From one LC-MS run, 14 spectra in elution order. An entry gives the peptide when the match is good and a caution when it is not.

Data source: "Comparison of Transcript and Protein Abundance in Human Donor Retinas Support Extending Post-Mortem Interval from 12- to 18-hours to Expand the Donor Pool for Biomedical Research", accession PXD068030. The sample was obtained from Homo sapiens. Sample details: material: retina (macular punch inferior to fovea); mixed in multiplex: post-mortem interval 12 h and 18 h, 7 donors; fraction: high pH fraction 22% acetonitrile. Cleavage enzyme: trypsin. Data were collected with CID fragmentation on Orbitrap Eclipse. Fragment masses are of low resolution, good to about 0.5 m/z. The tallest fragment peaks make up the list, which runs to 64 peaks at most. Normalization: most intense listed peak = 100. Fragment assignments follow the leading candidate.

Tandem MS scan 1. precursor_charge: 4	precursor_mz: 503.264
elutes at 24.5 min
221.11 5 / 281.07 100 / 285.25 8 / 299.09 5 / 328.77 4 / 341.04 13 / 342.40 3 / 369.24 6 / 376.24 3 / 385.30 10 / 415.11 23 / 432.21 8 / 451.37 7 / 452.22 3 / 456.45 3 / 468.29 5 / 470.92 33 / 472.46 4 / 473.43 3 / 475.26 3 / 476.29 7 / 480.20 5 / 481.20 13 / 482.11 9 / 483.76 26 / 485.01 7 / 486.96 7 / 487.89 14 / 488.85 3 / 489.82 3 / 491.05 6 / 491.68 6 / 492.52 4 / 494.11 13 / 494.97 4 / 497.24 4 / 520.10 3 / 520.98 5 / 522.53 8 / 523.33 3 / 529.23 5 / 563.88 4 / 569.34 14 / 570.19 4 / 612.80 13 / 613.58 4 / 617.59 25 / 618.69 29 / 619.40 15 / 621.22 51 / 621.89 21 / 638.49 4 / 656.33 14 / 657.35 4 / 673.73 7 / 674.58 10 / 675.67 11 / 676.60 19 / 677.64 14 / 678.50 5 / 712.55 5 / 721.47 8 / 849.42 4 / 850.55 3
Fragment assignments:
y3: 432.21
y4: 569.34
y5: 656.33
y6^2: 385.30
b4^2: 483.76
b6^2: 621.22
b8^2: 721.47
y4 iso1: 570.19
y5 iso1: 657.35
Best hit: [TMTpro]-K[TMTpro]GGN[Deamidated]C[Carbamidomethyl]DLSHQER
Certainty: 95%
Formula: C70[13C]14H138N22[15N]4O28S
Matched intensity: 20%
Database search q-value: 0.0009

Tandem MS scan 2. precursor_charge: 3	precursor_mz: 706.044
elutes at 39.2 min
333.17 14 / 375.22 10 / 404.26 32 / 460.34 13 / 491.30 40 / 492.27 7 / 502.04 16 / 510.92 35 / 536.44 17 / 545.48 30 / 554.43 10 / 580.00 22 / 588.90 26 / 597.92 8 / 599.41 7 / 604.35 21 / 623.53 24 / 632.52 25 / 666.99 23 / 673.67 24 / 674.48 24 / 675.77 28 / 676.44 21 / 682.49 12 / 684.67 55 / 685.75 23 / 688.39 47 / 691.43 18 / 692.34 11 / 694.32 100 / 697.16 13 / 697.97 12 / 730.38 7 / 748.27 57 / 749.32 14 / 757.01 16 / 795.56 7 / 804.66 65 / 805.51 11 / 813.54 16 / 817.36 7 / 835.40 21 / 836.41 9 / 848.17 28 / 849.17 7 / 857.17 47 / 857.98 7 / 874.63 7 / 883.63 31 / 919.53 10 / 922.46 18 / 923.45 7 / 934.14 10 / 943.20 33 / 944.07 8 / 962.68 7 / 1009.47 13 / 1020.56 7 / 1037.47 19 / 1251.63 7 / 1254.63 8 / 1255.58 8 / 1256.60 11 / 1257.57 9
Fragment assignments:
y3: 333.17
y5: 491.30
y8: 748.27
y9: 835.40
y10: 922.46
y11: 1009.47
y13^2: 599.41
b6: 919.53
b6^2: 460.34
b7: 1020.56
b7^2: 510.92
b8^2: 554.43
b9^2: 597.92
b11^2: 684.67
b14^2: 813.54
b17^2: 943.20
y8-H2O: 730.38
y9-H2O: 817.36
y14-NH3: 1251.63
b9-H2O^2: 588.90
b10-H2O^2: 632.52
b14-H2O^2: 804.66
b16-H2O^2: 883.63
b17-H2O^2: 934.14
b18-H2O^2: 962.68
b1 or y4: 404.26
y6 or b3: 604.35
b4 or y7: 691.43
y16^2 or b13^2: 757.01
b15-H2O^2 or y18-H2O^2: 848.17
b15^2 or y18^2: 857.17
y5 iso1: 492.27
y8 iso1: 749.32
y9 iso1: 836.41
y10 iso1: 923.45
Best hit: [TMTpro]-VTVSR[Deamidated]ATSSSSGSLSATGR
Certainty: 40%

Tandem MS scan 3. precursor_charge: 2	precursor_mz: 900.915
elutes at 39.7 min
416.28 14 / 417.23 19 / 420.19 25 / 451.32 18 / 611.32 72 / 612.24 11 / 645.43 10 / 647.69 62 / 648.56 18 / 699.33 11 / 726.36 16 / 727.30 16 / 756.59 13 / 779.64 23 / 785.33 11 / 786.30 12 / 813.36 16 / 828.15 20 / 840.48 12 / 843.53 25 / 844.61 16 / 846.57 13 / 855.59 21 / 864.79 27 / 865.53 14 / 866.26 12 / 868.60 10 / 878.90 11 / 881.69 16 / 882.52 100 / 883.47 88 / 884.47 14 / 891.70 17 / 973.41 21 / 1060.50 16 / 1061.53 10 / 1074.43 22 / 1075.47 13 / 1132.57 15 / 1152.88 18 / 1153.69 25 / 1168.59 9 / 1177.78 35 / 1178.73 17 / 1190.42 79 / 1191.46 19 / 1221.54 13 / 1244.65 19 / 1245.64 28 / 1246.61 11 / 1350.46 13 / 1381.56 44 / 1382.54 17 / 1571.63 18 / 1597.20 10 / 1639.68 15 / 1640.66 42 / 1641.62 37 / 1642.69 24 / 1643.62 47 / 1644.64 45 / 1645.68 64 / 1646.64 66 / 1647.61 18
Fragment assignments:
y1: 451.32
y2: 611.32
y3: 726.36
y4: 813.36
y5: 973.41
y6: 1074.43
y7: 1221.54
y8: 1381.56
b1: 420.19
b3: 727.30
b7: 1190.42
b8: 1350.46
a3: 699.33
y2 iso1: 612.24
b7 iso1: 1191.46
y8 iso1: 1382.54
Best hit: [TMTpro]-DC[Carbamidomethyl]FTC[Carbamidomethyl]SN[Deamidated]C[Carbamidomethyl]K[TMTpro]
Certainty: 99%
Formula: C61[13C]14H119N15[15N]4O25S3
Matched intensity: 25%
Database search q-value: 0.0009

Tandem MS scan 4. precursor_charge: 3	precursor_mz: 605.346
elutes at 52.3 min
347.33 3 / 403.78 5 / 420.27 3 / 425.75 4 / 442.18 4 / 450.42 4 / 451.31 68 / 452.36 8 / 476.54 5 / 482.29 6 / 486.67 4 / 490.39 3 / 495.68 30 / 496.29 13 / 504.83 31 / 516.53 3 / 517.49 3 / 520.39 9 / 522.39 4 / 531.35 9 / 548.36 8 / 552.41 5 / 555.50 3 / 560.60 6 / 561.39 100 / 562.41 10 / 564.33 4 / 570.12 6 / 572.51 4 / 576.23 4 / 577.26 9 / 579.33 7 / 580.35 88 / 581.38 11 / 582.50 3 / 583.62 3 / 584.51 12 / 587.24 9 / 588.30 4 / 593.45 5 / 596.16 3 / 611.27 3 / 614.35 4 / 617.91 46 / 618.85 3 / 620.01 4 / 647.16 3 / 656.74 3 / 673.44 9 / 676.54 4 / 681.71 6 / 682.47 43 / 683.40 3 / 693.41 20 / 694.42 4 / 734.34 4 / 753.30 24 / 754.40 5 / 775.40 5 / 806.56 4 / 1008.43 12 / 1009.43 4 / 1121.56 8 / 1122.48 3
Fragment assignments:
y1: 451.31
y2: 580.35
y3: 693.41
y4: 806.56
y4^2: 403.78
y7^2: 531.35
b4: 753.30
b5^2: 425.75
b7: 1008.43
b7^2: 504.83
b8: 1121.56
b8^2: 561.39
b9^2: 617.91
b10^2: 682.47
b7-H2O^2: 495.68
b10-H2O^2: 673.44
y1 iso1: 452.36
y2 iso1: 581.38
y3 iso1: 694.42
b4 iso1: 754.40
b7 iso1: 1009.43
b8 iso1: 1122.48
Best hit: [TMTpro]-AM[Oxidation]TEPSALIEK[TMTpro]
Certainty: 90%
Formula: C67[13C]14H138N14[15N]4O25S
Matched intensity: 72%

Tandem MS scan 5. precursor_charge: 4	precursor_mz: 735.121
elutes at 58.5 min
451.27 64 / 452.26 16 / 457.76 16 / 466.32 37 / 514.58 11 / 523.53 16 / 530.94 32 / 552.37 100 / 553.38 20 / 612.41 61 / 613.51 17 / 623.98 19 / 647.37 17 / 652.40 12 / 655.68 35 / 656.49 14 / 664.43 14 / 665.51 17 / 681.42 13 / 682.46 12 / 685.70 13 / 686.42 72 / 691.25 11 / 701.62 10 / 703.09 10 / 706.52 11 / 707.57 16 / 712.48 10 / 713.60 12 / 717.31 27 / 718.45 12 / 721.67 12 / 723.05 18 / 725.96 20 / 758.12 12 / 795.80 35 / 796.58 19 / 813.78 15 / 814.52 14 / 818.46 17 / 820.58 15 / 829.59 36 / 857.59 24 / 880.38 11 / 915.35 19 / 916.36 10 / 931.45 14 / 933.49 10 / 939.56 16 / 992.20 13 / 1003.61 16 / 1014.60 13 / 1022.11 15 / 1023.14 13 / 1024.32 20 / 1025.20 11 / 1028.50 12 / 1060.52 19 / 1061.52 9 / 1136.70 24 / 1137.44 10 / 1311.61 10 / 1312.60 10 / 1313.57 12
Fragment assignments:
y1: 451.27
y2: 552.37
y3: 665.51
y11^2: 813.78
y12^2: 857.59
y14^2: 1003.61
b3: 647.37
b5: 818.46
b6: 931.45
b6^2: 466.32
b7^2: 530.94
b8^2: 612.41
b15^2: 992.20
b4-H2O: 686.42
b17^2 or y17-H2O^2: 1136.70
y1 iso1: 452.26
y2 iso1: 553.38
Best hit: [TMTpro]-TIQGNIEYSC[Carbamidomethyl]PATNEC[Carbamidomethyl]EITK[TMTpro] via the M+1 peak
Certainty: 98%
Formula: C112[13C]14H204N28[15N]4O43S2
Matched intensity: 44%
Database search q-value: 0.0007

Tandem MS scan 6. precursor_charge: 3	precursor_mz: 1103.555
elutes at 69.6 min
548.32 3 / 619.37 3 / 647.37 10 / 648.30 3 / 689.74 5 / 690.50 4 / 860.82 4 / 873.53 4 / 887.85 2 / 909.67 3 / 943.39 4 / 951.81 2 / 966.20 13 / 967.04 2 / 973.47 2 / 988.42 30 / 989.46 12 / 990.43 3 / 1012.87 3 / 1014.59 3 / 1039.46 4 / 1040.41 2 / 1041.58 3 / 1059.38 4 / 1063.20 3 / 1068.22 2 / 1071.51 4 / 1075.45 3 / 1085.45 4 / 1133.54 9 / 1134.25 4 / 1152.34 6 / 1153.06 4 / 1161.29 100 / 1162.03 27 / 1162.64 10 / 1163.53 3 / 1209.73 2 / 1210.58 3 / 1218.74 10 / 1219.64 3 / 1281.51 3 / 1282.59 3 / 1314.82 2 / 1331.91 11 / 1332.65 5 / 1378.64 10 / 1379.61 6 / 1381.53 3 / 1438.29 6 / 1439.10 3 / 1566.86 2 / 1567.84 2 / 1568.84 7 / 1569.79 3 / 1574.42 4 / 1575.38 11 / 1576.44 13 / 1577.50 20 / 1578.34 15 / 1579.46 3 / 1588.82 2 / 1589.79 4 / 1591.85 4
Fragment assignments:
y7: 943.39
y10: 1281.51
y11: 1378.64
y13: 1588.82
y20^2: 1161.29
y21^2: 1218.74
y23^2: 1331.91
y25^2: 1438.29
b2: 548.32
b3: 647.37
b5: 873.53
b6: 988.42
b7: 1075.45
b15^2: 966.20
b16^2: 1014.59
b17^2: 1063.20
b25^2: 1567.84
a3: 619.37
b3 iso1: 648.30
b6 iso1: 989.46
y11 iso1: 1379.61
Best hit: [TMTpro]-ENVPEN[Deamidated]SRPATGYPLPPQIFNESQYR
Certainty: 98%
Formula: C141[13C]7H223N37[15N]2O47
Matched intensity: 52%
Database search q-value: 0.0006

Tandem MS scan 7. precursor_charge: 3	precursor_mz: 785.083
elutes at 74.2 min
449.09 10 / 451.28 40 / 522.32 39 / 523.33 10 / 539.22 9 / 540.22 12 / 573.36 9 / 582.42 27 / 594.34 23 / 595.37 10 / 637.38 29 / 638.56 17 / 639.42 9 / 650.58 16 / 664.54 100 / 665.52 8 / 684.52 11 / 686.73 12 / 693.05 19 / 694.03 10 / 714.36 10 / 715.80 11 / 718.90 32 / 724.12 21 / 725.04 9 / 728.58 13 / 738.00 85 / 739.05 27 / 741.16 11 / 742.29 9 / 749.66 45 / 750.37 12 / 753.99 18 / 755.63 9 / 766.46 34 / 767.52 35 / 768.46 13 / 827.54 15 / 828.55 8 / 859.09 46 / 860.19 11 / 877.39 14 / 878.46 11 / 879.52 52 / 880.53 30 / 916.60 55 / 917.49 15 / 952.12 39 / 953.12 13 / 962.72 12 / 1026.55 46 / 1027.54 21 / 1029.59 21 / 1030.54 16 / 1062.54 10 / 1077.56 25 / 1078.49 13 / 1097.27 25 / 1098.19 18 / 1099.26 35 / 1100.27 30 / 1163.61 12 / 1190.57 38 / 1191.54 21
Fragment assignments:
y1: 451.28
y2: 522.32
y3: 637.38
y4: 766.46
y5: 879.52
y6: 1026.55
y7: 1163.61
y7^2: 582.42
b3: 594.34
b6: 877.39
b8: 1077.56
b8^2: 539.22
b9: 1190.57
b10^2: 664.54
b11^2: 738.00
b13^2: 859.09
b14^2: 916.60
b15^2: 952.12
y2 iso1: 523.33
b3 iso1: 595.37
y6 iso1: 1027.54
b8 iso1: 1078.49
b9 iso1: 1191.54
Best hit: [TMTpro]-GMTPGEAEIHFLEN[Deamidated]AK[TMTpro]
Certainty: 99%
Formula: C92[13C]14H167N21[15N]4O32S
Matched intensity: 54%
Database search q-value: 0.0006

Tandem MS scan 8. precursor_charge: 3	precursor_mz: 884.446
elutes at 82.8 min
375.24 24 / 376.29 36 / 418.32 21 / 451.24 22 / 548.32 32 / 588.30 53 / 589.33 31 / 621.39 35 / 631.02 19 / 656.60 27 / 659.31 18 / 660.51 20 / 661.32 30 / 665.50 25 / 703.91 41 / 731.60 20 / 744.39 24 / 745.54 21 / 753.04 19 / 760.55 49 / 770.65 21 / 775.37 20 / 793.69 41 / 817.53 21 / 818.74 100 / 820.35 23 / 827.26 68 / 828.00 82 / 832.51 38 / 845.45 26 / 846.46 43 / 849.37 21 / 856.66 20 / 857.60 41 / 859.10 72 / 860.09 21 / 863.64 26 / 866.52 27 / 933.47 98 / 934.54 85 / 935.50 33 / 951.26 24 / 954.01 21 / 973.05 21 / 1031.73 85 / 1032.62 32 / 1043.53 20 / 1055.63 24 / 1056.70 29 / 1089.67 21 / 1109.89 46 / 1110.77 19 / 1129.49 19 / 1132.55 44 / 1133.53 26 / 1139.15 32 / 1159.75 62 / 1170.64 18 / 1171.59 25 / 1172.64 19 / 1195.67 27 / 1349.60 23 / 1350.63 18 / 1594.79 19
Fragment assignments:
y3: 375.24
y6: 660.51
y8: 832.51
y11: 1132.55
y14^2: 770.65
y16^2: 849.37
b1: 376.29
b4: 659.31
b6: 857.60
b11^2: 703.91
b12^2: 760.55
b14^2: 846.46
b19^2: 1089.67
b21^2: 1195.67
y11 iso1: 1133.53
Best hit: [TMTpro]-APGEPTPASFFIGDQN[Deamidated]GDAVLSR
Certainty: 75%

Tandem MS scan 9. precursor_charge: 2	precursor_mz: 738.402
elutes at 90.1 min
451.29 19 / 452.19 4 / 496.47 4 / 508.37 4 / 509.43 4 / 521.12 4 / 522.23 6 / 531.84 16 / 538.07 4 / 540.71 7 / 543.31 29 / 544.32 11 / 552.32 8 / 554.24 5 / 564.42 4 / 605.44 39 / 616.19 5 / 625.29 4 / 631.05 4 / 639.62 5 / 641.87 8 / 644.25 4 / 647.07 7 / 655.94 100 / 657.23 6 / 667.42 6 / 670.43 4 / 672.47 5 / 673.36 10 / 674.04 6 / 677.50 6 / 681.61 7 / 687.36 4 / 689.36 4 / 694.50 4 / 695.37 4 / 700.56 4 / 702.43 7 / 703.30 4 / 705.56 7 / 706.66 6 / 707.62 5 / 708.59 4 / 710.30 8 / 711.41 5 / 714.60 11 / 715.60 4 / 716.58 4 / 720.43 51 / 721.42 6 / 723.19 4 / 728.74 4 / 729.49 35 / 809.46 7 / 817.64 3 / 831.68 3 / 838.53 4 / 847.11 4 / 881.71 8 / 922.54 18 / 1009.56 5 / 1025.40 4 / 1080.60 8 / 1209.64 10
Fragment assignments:
y5: 554.24
b3: 710.30
b4: 809.46
b5: 922.54
b6: 1009.56
b7: 1080.60
b8: 1209.64
prec-H2O^2: 729.49
b3 iso1: 711.41
Best hit: [TMTpro]-EIYVISAETF
Certainty: 90%
Formula: C63[13C]7H107N11[15N]2O21
Matched intensity: 17%
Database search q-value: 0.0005
Termini: one end was not made by the enzyme

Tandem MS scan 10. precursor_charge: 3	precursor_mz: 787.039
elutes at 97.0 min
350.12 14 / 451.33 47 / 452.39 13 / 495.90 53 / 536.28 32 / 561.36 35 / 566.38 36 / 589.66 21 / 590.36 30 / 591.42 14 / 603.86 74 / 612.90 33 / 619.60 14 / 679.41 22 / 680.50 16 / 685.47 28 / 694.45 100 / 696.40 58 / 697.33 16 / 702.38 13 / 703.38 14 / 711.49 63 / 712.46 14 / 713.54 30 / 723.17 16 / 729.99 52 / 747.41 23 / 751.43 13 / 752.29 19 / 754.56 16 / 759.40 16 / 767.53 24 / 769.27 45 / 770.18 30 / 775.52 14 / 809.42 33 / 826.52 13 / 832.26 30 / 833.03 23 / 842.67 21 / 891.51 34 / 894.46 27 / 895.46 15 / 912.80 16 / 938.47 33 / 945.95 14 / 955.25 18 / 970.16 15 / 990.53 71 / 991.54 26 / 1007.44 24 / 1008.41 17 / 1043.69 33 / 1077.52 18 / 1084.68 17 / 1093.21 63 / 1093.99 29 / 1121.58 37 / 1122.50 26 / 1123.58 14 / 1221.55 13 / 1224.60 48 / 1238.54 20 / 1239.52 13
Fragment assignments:
y4: 536.28
y5: 696.40
y6: 809.42
y7: 938.47
y10: 1238.54
y11^2: 685.47
b3: 590.36
b5: 891.51
b6: 990.53
b7: 1121.58
b10^2: 711.49
b12^2: 832.26
b14^2: 970.16
b15^2: 1043.69
b16^2: 1093.21
y10-NH3: 1221.55
b10-H2O^2: 702.38
y5 iso1: 697.33
b6 iso1: 991.54
b7 iso1: 1122.50
y10 iso1: 1239.52
Best hit: [TMTpro]-DGIWDVMGNEELC[Carbamidomethyl]DFVR
Certainty: 99%
Formula: C96[13C]7H156N24[15N]2O33S2
Matched intensity: 38%
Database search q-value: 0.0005
Termini: one end was not made by the enzyme

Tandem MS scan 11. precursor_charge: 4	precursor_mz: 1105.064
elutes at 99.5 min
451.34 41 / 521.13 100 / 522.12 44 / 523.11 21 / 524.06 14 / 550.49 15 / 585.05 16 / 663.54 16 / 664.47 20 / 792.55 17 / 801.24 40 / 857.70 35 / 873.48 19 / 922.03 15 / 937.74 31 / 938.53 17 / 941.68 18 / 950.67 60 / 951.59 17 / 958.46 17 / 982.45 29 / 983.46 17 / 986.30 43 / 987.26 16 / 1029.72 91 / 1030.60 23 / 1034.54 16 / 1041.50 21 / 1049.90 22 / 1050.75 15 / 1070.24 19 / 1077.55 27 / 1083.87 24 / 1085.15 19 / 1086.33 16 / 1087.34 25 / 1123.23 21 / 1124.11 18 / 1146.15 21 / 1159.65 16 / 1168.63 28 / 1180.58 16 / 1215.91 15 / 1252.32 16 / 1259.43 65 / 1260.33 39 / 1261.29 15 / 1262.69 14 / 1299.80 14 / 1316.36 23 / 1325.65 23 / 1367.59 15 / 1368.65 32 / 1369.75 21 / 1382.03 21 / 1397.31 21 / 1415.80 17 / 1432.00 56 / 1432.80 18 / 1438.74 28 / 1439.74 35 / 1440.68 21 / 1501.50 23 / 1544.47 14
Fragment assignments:
y1: 451.34
y6: 982.45
y7: 1168.63
y7^2: 585.05
y8^2: 801.24
y9^2: 857.70
y10^2: 922.03
y11^2: 950.67
y12^2: 986.30
y16^2: 1215.91
y20^3: 958.46
y21^2: 1501.50
y22^3: 1034.54
b6: 873.48
b11: 1415.80
b17^2: 1029.72
b19^2: 1159.65
b21^2: 1259.43
y6 iso1: 983.46
Best hit: [TMTpro]-DPDAGIDEAQVEQDAQALFQAGELK[TMTpro]WGTDEEK[TMTpro] via the M+1 peak
Certainty: 95%
Formula: C174[13C]21H302N42[15N]6O67
Matched intensity: 36%
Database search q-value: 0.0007

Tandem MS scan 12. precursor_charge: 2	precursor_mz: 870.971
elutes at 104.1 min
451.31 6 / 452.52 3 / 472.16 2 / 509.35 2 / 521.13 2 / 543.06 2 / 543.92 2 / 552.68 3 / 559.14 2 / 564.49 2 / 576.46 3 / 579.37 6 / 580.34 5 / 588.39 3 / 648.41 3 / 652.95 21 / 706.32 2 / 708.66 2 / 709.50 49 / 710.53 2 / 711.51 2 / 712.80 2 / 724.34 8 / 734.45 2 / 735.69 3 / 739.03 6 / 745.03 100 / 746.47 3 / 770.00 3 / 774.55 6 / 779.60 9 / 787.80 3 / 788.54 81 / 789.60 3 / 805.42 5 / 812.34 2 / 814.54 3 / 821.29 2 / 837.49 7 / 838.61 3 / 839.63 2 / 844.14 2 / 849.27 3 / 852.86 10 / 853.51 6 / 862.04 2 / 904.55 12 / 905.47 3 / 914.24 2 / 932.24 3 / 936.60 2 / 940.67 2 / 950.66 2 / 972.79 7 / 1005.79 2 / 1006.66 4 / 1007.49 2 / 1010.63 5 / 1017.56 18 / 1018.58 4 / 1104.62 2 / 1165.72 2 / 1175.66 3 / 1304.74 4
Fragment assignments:
y7: 724.34
y8: 837.49
y12: 1165.72
b3: 576.46
b5: 734.45
b6: 805.42
b7: 904.55
b8: 1017.56
b9: 1104.62
b10: 1175.66
b11: 1304.74
prec-H2O^2: 862.04
y8 iso1: 838.61
b7 iso1: 905.47
b8 iso1: 1018.58
Best hit: [TMTpro]-DGVSAAVISAELASF
Certainty: 90%
Formula: C71[13C]7H126N16[15N]2O26
Matched intensity: 16%
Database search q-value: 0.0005
Termini: one end was not made by the enzyme

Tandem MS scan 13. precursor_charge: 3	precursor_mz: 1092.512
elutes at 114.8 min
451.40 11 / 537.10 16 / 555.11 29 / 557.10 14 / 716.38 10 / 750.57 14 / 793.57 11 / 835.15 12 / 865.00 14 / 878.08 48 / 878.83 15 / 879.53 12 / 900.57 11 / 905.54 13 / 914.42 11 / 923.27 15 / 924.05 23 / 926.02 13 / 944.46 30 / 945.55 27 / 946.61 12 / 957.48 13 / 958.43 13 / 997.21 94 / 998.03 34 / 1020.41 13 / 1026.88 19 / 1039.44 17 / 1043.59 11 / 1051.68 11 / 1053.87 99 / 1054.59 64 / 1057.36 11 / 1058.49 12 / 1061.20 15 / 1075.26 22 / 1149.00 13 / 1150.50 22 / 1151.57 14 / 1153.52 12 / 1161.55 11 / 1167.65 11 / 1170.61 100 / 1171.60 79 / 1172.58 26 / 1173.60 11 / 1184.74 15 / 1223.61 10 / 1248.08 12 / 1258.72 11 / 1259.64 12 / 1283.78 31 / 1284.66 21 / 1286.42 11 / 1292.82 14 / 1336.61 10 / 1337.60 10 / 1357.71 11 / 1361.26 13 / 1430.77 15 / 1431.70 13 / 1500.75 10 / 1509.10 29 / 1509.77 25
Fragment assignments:
y7: 716.38
y9: 944.46
y11: 1170.61
y12: 1283.78
y13: 1430.77
b7: 1150.50
b9: 1336.61
b14^2: 997.21
b15^2: 1053.87
b24^2: 1509.10
y11-NH3: 1153.52
b13-H2O^2: 914.42
b7 iso1: 1151.57
y11 iso1: 1171.60
y12 iso1: 1284.66
b9 iso1: 1337.60
y13 iso1: 1431.70
Best hit: [TMTpro]-VDSDDQWGEYSC[Carbamidomethyl]VFLPEPMGTANIQL
Certainty: 90%
Formula: C138[13C]7H216N32[15N]2O48S2
Matched intensity: 44%
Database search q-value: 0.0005
Termini: one end was not made by the enzyme

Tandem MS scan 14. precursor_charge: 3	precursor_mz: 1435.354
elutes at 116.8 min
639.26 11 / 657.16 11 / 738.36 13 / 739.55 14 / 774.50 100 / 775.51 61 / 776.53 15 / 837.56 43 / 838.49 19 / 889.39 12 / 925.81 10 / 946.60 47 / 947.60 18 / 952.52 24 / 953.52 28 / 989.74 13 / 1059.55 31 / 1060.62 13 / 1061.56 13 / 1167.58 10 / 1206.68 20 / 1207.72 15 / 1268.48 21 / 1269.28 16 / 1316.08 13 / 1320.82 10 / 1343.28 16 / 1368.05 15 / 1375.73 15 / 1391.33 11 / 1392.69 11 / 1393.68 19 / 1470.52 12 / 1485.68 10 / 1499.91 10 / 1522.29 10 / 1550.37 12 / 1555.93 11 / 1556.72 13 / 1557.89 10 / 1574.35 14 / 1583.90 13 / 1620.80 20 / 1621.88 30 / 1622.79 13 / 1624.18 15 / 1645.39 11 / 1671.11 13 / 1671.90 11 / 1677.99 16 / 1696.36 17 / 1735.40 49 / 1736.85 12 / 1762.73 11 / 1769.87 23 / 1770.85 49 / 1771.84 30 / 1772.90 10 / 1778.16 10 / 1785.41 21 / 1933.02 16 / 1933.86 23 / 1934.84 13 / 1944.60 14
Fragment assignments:
y4: 774.50
y5: 889.39
y6: 946.60
y7: 1059.55
y8: 1206.68
y12: 1620.80
y15^2: 989.74
y19^2: 1268.48
b3: 639.26
b4: 738.36
b5: 837.56
b6: 952.52
b10: 1392.69
b11: 1555.93
b13: 1769.87
b14: 1933.02
b21-H2O^2: 1391.33
y4 iso1: 775.51
b5 iso1: 838.49
y6 iso1: 947.60
y7 iso1: 1060.62
y8 iso1: 1207.72
b14 iso1: 1933.86
Best hit: [TMTpro]-NYGVVDPDDLYDVYC[Carbamidomethyl]YAEDLN[Deamidated]GELFLGDPPEK[TMTpro]
Certainty: 40%